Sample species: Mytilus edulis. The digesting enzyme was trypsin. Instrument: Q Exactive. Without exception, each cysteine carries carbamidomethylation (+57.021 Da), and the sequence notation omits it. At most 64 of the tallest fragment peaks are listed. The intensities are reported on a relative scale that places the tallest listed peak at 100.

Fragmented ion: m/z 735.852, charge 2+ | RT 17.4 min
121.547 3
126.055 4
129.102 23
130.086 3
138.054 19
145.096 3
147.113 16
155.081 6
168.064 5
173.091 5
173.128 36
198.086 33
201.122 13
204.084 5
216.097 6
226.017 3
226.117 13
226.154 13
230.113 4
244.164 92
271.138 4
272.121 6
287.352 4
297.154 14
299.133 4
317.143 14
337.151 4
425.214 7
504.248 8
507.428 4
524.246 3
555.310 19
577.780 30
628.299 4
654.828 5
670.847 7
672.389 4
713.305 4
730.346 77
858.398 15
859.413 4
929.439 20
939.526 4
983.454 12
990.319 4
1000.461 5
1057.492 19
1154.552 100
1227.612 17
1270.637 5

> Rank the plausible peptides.
  GSATPGAAQPESQNR	99%

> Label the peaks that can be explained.
1154.552 (y11+), 730.346 (y6+), 198.086 (b3-H2O+), 577.780 (y11++), 929.439 (y8+), 1057.492 (y10+), 858.398 (y7+), 317.143 (b4+), 297.154 (internal AQP), 226.117 (internal QP), 983.454 (y9-NH3+), 504.248 (y4+), 425.214 (internal PGAAQ), 216.097 (b3+), 155.081 (internal PG), 1000.461 (y9+), 654.828 (y13-H2O++), 173.091 (internal AT), 713.305 (y6-NH3+), 299.133 (b4-H2O+), 628.299 (y12++), 271.138 (internal AAQ), 524.246 (b7-H2O+), 145.096 (internal AT-CO)

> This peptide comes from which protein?
MYCBP-associated protein (MEDL_59006, A0A8S3UXJ0), residues 924 to 938.

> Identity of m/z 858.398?
mz=858.398; ion=y7+; description=the last 7 residues (QPESQNR), charge 1+

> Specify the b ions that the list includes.
b3 and b4.

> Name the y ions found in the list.
y4, y6, y7, y8, y9, y10, y11 and y12.